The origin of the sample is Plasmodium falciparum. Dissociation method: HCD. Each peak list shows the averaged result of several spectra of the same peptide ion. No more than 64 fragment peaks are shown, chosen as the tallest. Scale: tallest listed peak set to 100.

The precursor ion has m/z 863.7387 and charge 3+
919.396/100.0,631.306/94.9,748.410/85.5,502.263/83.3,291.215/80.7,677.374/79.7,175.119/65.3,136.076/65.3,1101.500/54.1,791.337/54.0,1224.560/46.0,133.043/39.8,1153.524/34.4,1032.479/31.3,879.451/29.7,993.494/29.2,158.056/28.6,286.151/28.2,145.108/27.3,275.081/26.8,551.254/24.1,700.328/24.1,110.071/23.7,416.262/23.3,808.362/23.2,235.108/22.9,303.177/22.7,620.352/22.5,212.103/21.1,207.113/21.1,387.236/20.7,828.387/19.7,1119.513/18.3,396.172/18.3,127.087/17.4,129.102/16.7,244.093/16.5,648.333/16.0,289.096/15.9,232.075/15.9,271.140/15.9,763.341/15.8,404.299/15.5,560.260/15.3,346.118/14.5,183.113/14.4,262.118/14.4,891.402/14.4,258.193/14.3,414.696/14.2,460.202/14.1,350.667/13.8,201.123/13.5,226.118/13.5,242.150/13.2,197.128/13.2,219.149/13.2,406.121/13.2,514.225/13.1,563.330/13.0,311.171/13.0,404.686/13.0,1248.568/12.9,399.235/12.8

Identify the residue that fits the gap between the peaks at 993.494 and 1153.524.
Spacing 160.030 -> cysteine (C) with carbamidomethylation, residue mass 160.031.

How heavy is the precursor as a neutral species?
A neutral mass of 2588.194 Da follows from (m/z − 1.00728) × 3.

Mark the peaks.
  175.119 y1
  303.177 y2
  416.262 y3
  563.330 y4
  620.352 y5
  677.374 y6
  748.410 y7
  879.451 y8
  993.494 y9
  1153.524 y10
  1224.560 y11
  258.193 b1
  387.236 b2
  502.263 b3
  631.306 b4
  791.337 b5
  919.396 b6
  1032.479 b7
  1119.513 b8
  286.151 y2-NH3
  399.235 y3-NH3
  1101.500 b8-H2O
  1248.568 b9-H2O
  763.341 a5
  891.402 a6
  183.113 int IS-H2O
  201.123 int IS
  207.113 int SF-CO
  232.075 int AC[Carbamidomethyl]
  235.108 int SF
  242.150 int QI
  262.118 int GGF
  275.081 int C[Carbamidomethyl]N
  289.096 int C[Carbamidomethyl]Q
  346.118 int AC[Carbamidomethyl]N
  406.121 int C[Carbamidomethyl]NM
  133.043 immonium C(cam)
  145.108 cleaved tag

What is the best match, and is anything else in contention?
[iTRAQ4plex]-LEDEC[Carbamidomethyl]QISFVAC[Carbamidomethyl]NMAGGFLQR
Estimated confidence: 0.99

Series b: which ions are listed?
b1, b2, b3, b4, b5, b6, b7 and b8.

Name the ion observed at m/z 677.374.
That's y6 at m/z 677.374, in other words the last 6 residues (GGFLQR), charge 1+.

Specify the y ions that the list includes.
y1, y2, y3, y4, y5, y6, y7, y8, y9, y10 and y11.